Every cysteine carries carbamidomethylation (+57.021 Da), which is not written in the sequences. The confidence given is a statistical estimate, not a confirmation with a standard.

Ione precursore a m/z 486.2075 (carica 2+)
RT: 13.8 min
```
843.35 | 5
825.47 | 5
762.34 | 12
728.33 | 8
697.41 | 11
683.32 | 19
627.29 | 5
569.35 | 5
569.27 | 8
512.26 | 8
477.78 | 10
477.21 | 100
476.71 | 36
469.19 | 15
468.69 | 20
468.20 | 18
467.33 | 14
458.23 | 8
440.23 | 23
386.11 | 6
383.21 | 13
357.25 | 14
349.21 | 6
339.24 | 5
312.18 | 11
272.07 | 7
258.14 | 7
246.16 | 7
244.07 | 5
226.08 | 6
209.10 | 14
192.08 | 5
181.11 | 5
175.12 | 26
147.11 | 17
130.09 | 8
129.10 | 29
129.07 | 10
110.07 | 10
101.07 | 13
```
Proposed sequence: QCNEGAHR - almost certain, 99%
Modified residues: only the fixed ones
Molecular formula: C36H58N16O14S
Monoisotopic mass: 970.4039 Da
Precursor mass error: -3.6 ppm
Bonds covered: 7 of 7
Measured neutral mass: 970.400 Da
Assignments: 175.12 is y1 | 312.18 is y2 | 383.21 is y3 | 440.23 is y4 | 569.27 is y5 | 683.32 is y6 | 843.35 is y7 | 272.07 is b2-NH3 | 386.11 is b3-NH3 | 101.07 is a1 | 477.21 is precursor-H2O++ | 129.07 is int GA | 181.11 is int AH-CO | 209.10 is int AH | 110.07 is immonium H

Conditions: Source organism: Homo sapiens. Conditions of this sample: material: primary fallopian tube epithelial cells. The digestion used trypsin. The method of fragmentation was HCD.